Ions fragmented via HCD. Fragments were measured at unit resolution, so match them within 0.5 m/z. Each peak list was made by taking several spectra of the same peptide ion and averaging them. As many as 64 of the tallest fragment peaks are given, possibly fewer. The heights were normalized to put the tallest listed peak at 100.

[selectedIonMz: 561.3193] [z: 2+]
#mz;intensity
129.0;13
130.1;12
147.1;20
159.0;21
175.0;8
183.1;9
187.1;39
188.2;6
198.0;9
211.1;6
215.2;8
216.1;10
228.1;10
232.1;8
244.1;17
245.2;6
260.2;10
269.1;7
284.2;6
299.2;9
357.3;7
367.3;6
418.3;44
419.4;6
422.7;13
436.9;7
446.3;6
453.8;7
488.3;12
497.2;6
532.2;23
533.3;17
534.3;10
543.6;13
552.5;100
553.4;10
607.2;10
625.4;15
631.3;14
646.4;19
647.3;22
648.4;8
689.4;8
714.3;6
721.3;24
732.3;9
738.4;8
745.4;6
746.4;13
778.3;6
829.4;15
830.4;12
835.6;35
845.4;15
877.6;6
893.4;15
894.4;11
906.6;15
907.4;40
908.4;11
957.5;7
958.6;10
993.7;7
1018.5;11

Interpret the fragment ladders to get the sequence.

The precursor ion (m/z 561.3193, charge 2+) has a neutral mass of 1120.624 Da.

y series, read from the C-terminus, beginning at water plus a proton (19.018):
y1 147.1: +128.1 = K/Q
y2 260.2: +113.1 = L/I
y4 488.3: +228.1 = perhaps D + L/I, or E + V, or M + P, or N + N (order unknown)
y5 625.4: +137.1 = H
y6 738.4: +113.0 = L/I
y7 835.6: +97.2 = P
y8 906.6: +71.0 = A
y9 993.7: +87.1 = S
Gap from the last y ion to MH+: 127.9 = K/Q

The steps fix (K/Q)SAPLH{228.1}L(K/Q), where a mass stands for residues that they leave open. Leu and Ile weigh the same, so both are written L.

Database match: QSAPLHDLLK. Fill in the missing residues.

- DL: calculated 228.111, observed 228.1
Total: 1120.624 Da calculated, 1120.624 Da from the precursor.

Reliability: confident
Fragment annotation: y1-H2O (129.0), y1 (147.1), b2-H2O (198.0), b2 (216.1), y2 (260.2), b3-H2O (269.1), b4-NH3 (367.3), y7++ (418.3), y8++ (453.8), y4 (488.3), prec-H2O++ (552.5), y5 (625.4), b7-NH3 (732.3), y6 (738.4), y7 (835.6), b8-NH3 (845.4), y8 (906.6), b9-H2O (957.5), b9-NH3 (958.6), y9 (993.7)